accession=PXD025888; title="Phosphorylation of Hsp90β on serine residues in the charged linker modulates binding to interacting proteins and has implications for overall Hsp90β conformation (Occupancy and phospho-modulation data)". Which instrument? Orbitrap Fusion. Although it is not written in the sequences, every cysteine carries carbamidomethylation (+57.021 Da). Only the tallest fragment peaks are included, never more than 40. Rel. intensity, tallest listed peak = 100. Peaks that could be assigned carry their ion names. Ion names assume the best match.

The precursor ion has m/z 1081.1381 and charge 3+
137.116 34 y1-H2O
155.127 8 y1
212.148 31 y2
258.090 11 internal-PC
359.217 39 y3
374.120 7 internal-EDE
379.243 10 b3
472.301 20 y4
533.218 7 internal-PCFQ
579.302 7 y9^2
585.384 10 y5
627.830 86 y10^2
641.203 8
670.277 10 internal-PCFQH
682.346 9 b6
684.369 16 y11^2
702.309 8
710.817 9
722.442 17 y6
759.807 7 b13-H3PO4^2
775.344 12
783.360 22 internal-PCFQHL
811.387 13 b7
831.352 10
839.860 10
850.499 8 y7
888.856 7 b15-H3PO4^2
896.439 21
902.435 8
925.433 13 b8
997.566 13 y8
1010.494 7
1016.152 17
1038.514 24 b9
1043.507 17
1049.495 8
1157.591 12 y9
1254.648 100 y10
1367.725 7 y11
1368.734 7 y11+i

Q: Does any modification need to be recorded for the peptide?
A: Yes, it is modified: a heavy SILAC label on K1, phosphorylation on S10, phosphorylation on S11 and a heavy SILAC label on K26.

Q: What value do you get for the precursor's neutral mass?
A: 3240.392 Da, from (m/z − 1.00728) × 3.

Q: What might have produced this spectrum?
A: {"K[Label:13C(6)15N(2)]LESSEENLS[Phospho]S[Phospho]EDEELPCFQHLLFGK[Label:13C(6)15N(2)]": "high, 99%"}

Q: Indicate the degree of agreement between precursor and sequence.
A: The computed m/z is 1081.1388; the error is therefore -0.7 ppm.

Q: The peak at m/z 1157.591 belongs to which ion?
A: The m/z 1157.591 peak is y9, meaning the last 9 residues (CFQHLLFGK), charge 1+.

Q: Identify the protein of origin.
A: Breast cancer type 1 susceptibility protein (BRCA1, P38398), residues 1208 to 1233.

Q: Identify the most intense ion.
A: m/z: 1254.648 | Ion: y10 | Description: the last 10 residues (PCFQHLLFGK), charge 1+